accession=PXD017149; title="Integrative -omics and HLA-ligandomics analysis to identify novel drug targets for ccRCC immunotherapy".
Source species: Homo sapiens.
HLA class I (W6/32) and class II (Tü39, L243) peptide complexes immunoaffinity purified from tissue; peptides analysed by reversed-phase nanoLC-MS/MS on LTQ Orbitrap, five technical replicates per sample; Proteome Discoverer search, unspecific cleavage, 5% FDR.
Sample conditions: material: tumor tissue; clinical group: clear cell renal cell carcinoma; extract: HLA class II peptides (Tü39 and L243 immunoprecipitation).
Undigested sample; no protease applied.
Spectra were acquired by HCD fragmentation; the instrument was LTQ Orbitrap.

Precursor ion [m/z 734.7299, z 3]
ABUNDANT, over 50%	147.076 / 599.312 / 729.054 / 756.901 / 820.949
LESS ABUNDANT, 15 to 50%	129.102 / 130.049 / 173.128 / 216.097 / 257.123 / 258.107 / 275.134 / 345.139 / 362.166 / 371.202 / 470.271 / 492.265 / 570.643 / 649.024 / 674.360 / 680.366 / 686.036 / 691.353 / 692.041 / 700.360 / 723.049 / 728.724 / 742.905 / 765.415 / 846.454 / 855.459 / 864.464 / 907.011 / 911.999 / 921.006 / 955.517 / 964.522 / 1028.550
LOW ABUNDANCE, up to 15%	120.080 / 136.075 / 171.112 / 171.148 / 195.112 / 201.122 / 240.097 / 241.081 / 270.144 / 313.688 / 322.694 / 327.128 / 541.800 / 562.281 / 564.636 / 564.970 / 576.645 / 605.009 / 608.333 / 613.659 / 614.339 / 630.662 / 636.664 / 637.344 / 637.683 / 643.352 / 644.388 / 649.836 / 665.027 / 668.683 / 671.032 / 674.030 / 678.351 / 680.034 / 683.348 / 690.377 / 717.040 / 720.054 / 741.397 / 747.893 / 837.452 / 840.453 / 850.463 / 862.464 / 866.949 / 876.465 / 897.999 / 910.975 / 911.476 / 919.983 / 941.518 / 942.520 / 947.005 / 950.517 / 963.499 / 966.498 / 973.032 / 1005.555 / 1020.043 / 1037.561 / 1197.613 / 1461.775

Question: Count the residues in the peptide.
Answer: The peptide has 19 residues.

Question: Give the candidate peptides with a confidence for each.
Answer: VVRDRDLEVDTTLKSLSQQ
Match probability: 0.99

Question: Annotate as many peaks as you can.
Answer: 147.076 -> y_1 +Q, 275.134 -> y_2 +Q, 362.166 -> y_3 +S, 562.281 -> y_5 +SL, 690.377 -> y_6 +K, 1005.555 -> y_9 +TTL, 1461.775 -> y_13, 866.949 -> y_15^2 +RD, 668.683 -> y_17^3 +RD, 470.271 -> b_4, 313.688 -> b_5^2 +R, 741.397 -> b_6 +D, 371.202 -> b_6^2, 492.265 -> b_8^2 +LE, 541.800 -> b_9^2 +V, 1197.613 -> b_10 +D, 599.312 -> b_10^2, 649.836 -> b_11^2 +T, 700.360 -> b_12^2 +T, 756.901 -> b_13^2 +L, 820.949 -> b_14^2 +K, 864.464 -> b_15^2 +S, 921.006 -> b_16^2 +L, 964.522 -> b_17^2 +S, 1028.550 -> b_18^2 +Q, 130.049 -> y_1-NH3, 257.123 -> y_2-H2O, 258.107 -> y_2-NH3, 345.139 -> y_3-NH3, 837.452 -> b_7-NH3, 966.498 -> b_8-NH3, 691.353 -> b_12-H2O^2, 747.893 -> b_13-H2O^2, 855.459 -> b_15-H2O^2, 911.999 -> b_16-H2O^2, 955.517 -> b_17-H2O^2, 1020.043 -> b_18-NH3^2, 171.148 -> a_2, 728.724 -> precursor-H2O^3, 729.054 -> precursor-NH3^3, 173.128 -> internal SL-CO, 201.122 -> internal SL, 216.097 -> internal SQ